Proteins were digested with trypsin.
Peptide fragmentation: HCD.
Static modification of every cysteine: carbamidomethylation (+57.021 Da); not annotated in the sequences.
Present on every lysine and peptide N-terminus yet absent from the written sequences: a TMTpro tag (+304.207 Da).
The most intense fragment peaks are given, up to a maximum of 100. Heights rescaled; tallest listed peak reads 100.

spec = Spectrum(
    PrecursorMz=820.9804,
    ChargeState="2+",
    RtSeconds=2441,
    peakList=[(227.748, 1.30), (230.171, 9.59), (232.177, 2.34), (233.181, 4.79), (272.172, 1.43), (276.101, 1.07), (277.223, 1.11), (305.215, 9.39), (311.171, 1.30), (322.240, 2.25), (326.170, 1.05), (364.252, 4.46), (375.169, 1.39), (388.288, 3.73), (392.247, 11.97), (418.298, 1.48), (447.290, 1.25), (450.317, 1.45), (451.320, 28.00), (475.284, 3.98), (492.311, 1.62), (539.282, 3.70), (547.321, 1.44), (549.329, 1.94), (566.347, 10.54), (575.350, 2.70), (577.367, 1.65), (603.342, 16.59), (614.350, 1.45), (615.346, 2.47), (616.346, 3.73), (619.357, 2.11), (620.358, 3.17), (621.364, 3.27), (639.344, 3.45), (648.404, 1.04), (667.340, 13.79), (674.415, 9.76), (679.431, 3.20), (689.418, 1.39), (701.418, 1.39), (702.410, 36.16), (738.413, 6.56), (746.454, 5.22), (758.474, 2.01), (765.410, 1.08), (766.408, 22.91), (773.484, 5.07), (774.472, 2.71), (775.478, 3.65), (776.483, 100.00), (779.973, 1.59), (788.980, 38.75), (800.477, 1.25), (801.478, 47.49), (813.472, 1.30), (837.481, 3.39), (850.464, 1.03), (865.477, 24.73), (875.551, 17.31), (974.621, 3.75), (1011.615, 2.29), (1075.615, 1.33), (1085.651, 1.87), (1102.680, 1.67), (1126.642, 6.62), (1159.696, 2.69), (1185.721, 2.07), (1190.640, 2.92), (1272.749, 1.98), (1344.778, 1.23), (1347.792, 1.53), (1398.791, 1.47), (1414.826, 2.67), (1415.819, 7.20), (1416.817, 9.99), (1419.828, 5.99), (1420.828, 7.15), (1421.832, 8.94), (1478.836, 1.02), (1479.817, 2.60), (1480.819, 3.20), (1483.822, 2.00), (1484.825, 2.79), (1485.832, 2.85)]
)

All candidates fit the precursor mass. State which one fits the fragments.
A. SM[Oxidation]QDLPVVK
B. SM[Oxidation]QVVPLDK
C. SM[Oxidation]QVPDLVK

B

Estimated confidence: 99%
Fragment assignments: 276.101 -> int(M[Oxidation]Q), 305.215 -> whole tag, 326.170 -> int(PLD), 364.252 -> a1, 375.169 -> int(M[Oxidation]QV), 392.247 -> b1, 451.320 -> y1, 475.284 -> b2-CH4SO, 539.282 -> b2, 566.347 -> y2, 603.342 -> b3-CH4SO, 639.344 -> a3, 667.340 -> b3, 679.431 -> y3, 702.410 -> b4-CH4SO, 738.413 -> a4, 758.474 -> y4-H2O, 766.408 -> b4, 776.483 -> y4, 788.980 -> precursor-CH4SO^2, 801.478 -> b5-CH4SO, 837.481 -> a5, 865.477 -> b5, 875.551 -> y5, 974.621 -> y6, 1011.615 -> b7-CH4SO, 1075.615 -> b7, 1085.651 -> y7-NH3, 1102.680 -> y7, 1126.642 -> b8-CH4SO, 1185.721 -> y8-CH4SO, 1190.640 -> b8